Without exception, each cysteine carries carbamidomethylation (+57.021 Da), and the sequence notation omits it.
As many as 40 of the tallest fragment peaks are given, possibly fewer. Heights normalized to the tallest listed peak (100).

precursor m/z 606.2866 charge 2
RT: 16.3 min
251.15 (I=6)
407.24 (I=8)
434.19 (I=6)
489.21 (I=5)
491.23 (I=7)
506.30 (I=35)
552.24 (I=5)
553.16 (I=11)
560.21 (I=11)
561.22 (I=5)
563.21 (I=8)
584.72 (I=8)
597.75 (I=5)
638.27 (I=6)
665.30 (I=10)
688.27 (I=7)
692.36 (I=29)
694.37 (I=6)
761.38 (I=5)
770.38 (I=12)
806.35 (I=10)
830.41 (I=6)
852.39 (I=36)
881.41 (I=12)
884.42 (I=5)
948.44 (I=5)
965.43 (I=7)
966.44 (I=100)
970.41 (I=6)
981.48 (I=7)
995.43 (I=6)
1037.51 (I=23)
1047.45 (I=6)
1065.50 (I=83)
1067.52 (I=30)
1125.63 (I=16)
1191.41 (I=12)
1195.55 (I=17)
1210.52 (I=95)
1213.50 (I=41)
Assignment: HLGVVGECNVQ
Confidence: very high
Molecular formula: C50H82N16O17S
Precursor mass error: -14.7 ppm
Source protein: Carbamoyl phosphate synthase arginine-specific large chain, mitochondrial (PDIGIT_LOCUS4628, A0A9W4U9L6)
Protein's organism: Periconia digitata
Peptide ends: one end was not made by the enzyme
Order not fixed by the main ion series: H1-L2, G3-V4, G6-E7
Fragment annotation:
b_2: 251.15
b_4: 407.24
b_5: 506.30
y_6-H2O: 688.27
b_7: 692.36
b_8: 852.39
b_9-H2O: 948.44
b_9: 966.44
a_10: 1037.51
b_10: 1065.50

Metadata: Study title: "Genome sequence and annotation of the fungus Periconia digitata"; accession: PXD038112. The sample originates from Periconia digitata. Sample details: strain: Y3 (CNCM I-4278); material: mycelium. The digestion used trypsin. Data were collected on timsTOF Pro.